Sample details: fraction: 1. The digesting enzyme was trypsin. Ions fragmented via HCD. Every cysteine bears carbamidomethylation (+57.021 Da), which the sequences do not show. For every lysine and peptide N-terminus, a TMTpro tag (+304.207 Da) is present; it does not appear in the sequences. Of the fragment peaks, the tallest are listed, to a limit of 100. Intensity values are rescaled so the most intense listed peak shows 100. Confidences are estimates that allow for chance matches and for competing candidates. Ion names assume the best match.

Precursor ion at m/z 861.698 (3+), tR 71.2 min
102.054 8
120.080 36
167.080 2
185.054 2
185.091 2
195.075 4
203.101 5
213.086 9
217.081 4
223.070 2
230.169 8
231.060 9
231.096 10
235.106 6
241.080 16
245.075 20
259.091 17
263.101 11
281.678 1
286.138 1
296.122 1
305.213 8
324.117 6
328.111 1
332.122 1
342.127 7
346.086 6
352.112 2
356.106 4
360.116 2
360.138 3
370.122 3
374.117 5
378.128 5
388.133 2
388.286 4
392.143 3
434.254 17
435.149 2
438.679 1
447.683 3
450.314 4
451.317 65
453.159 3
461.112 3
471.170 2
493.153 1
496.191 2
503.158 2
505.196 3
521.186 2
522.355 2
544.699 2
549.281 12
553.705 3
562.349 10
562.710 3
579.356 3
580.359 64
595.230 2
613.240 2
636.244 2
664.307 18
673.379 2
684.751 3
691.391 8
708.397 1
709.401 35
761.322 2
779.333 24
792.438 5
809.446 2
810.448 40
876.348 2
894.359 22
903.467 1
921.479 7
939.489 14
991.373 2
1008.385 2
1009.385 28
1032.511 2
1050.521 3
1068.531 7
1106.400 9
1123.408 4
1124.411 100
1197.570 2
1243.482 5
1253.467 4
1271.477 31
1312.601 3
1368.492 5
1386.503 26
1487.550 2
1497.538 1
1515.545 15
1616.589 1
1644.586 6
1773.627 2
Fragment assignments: 451.317 (y1) | 580.359 (y2) | 709.401 (y3) | 810.448 (y4) | 939.489 (y5) | 1068.531 (y6) | 1197.570 (y7) | 1312.601 (y8) | 434.254 (b1) | 549.281 (b2) | 664.307 (b3) | 779.333 (b4) | 894.359 (b5) | 1009.385 (b6) | 1124.411 (b7) | 1271.477 (b8) | 1386.503 (b9) | 1515.545 (b10) | 1644.586 (b11) | 1773.627 (b12) | 562.349 (y2-H2O) | 281.678 (y2-H2O²⁺) | 691.391 (y3-H2O) | 792.438 (y4-H2O) | 921.479 (y5-H2O) | 1050.521 (y6-H2O) | 761.322 (b4-H2O) | 876.348 (b5-H2O) | 991.373 (b6-H2O) | 1106.400 (b7-H2O) | 1253.467 (b8-H2O) | 1368.492 (b9-H2O) | 1497.538 (b10-H2O) | 1243.482 (a8) | 1487.550 (a10) | 1616.589 (a11) | 203.101 (internal-ET-CO) | 213.086 (internal-ET-H2O) | 217.081 (internal-DE-CO) | 231.060 (internal-DD) | 231.096 (internal-ET) | 235.106 (internal-DF-CO) | 241.080 (internal-EE-H2O) | 245.075 (internal-DE) | 259.091 (internal-EE) | 263.101 (internal-DF) | 342.127 (internal-EET-H2O) | 346.086 (internal-DDD) | 356.106 (internal-DEE-H2O) | 360.138 (internal-EET) | 370.122 (internal-EEE-H2O) | 374.117 (internal-DEE) | 378.128 (internal-DDF) | 388.133 (internal-EEE) | 392.143 (internal-FDE) | 461.112 (internal-DDDD) | 493.153 (internal-DDDF) | 503.158 (internal-DEEE) | 521.186 (internal-FDEE) | 102.054 (immonium E) | 120.080 (immonium F) | 305.213 (cleaved tag)
Putative peptide: EDDDDDDFDEEETEEK
Reliability: 99%
Also possible: none
Elemental formula: C93[13C]14H157N19[15N]4O50
Calculated mass: 2582.0801 Da
Cleavages seen: 15 of 15
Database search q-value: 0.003
Neutral mass: 2582.072 Da
Order not shown by the fragments: none